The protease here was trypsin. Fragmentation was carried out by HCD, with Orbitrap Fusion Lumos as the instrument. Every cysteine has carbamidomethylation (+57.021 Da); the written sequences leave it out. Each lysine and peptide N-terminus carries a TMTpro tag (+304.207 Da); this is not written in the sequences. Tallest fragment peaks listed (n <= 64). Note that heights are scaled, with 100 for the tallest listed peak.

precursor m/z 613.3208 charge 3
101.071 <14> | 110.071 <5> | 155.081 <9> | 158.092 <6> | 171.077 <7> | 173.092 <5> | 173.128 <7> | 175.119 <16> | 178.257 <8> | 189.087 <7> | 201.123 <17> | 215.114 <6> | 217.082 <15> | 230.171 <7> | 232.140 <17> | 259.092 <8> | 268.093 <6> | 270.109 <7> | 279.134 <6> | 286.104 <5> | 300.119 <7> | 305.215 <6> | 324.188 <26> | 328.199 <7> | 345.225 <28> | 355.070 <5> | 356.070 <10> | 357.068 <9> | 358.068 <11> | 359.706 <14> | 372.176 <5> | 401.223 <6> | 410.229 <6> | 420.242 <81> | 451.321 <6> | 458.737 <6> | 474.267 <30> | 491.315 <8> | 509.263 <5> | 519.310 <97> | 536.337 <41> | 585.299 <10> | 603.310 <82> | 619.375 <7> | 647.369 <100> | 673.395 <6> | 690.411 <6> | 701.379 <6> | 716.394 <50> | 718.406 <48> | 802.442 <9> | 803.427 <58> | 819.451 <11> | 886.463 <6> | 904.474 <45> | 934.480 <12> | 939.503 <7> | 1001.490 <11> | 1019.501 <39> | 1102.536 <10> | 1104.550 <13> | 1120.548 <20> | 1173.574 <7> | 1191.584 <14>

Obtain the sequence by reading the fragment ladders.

The precursor at m/z 613.3208 with charge 3+ has a neutral mass of 1836.941 Da.

y ions: C-terminus first, starting mass water plus a proton (19.018):
y1 175.119: +156.101 = R
y2 232.140: +57.021 = G
y3 345.225: +113.085 = L/I
y4 474.267: +129.042 = E
y5 603.310: +129.043 = E
y6 716.394: +113.084 = L/I
y7 803.427: +87.033 = S
y8 904.474: +101.047 = T
y9 1019.501: +115.027 = D
y10 1120.548: +101.047 = T
y11 1191.584: +71.036 = A
From the last y ion up to MH+: 646.36 = an open gap

Start at 1.007 (a proton) and follow the b series from the N-terminus:
b1 420.242: +419.235 = D with the terminal +304.21
b2 519.310: +99.068 = V
b3 647.369: +128.059 = Q
b4 718.406: +71.037 = A
b5 819.451: +101.045 = T
b6 934.480: +115.029 = D

DVQATDTSIEELGR matches; calculated mass 1836.939 Da. The mass differences alone cannot distinguish L from I.

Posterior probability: 99%
What each peak is: 101.071 imm(Q), 155.081 internal-AT-H2O, 158.092 y1-NH3, 171.077 internal-TS-H2O, 173.092 internal-AT, 173.128 internal-SI-CO, 175.119 y1, 189.087 internal-TS, 201.123 internal-SI, 215.114 y2-NH3, 217.082 internal-TD, 232.140 y2, 259.092 internal-EE, 305.215 tag ion, 328.199 y3-NH3, 345.225 y3, 372.176 internal-IEE, 420.242 b1, 474.267 y4, 491.315 a2, 519.310 b2, 585.299 y5-H2O, 603.310 y5, 619.375 a3, 647.369 b3, 690.411 a4, 701.379 b4-NH3, 716.394 y6, 718.406 b4, 803.427 y7, 819.451 b5, 886.463 y8-H2O, 904.474 y8, 934.480 b6, 1001.490 y9-H2O, 1019.501 y9, 1102.536 y10-H2O, 1104.550 b8-H2O, 1120.548 y10, 1173.574 y11-H2O, 1191.584 y11